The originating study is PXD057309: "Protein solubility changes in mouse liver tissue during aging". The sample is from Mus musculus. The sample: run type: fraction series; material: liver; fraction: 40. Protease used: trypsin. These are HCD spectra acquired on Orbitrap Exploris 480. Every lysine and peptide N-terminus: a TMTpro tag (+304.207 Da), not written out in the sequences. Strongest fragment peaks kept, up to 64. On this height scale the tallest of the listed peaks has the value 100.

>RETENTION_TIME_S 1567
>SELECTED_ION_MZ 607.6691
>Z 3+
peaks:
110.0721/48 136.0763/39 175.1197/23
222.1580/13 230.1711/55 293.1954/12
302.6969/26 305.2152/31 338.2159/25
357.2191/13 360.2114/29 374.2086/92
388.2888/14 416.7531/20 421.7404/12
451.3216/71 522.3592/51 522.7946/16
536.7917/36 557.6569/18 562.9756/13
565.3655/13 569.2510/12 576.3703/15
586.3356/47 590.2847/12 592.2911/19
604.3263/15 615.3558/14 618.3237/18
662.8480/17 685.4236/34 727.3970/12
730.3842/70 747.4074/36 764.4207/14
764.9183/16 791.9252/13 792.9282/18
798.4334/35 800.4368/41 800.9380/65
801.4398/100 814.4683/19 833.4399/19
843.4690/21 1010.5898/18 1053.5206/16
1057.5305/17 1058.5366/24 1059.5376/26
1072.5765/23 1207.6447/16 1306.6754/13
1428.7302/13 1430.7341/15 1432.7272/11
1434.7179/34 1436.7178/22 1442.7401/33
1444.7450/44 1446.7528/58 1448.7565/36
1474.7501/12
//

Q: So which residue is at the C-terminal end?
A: Lysine, i.e. K.

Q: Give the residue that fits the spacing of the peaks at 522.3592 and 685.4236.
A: Peak-to-peak difference 163.0644; matches tyrosine (Y), residue mass 163.0633.

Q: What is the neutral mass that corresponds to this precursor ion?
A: 1819.985 Da, which is the difference m/z − 1.00728 multiplied by 3.

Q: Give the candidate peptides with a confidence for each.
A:
  GRNDLM(ox)EYAK, 99%

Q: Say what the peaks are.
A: 451.3216 (y1), 522.3592 (y2), 685.4236 (y3), 814.4683 (y4), 730.3842 (y9++), 747.4074 (b4), 374.2086 (b4++), 1010.5898 (y6-CH4SO), 1442.7401 (y9-NH3), 615.3558 (b3-NH3), 843.4690 (b5-NH3), 1072.5765 (b7-CH4SO), 1306.6754 (b9-CH4SO), 586.3356 (precursor-CH4SO+++), 136.0763 (imm Y), 305.2152 (intact tag)

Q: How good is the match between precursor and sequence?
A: The error is +5.9 ppm, given a calculated m/z of 607.6655.

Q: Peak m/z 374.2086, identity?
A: Ion: b4++. m/z: 374.2086. Corresponds to the first 4 residues (GRND), charge 2+.

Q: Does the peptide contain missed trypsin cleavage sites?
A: No cut occurred after R2, so the count is 1.

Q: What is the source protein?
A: Argininosuccinate synthase (Ass1, P16460), residues 156 to 165.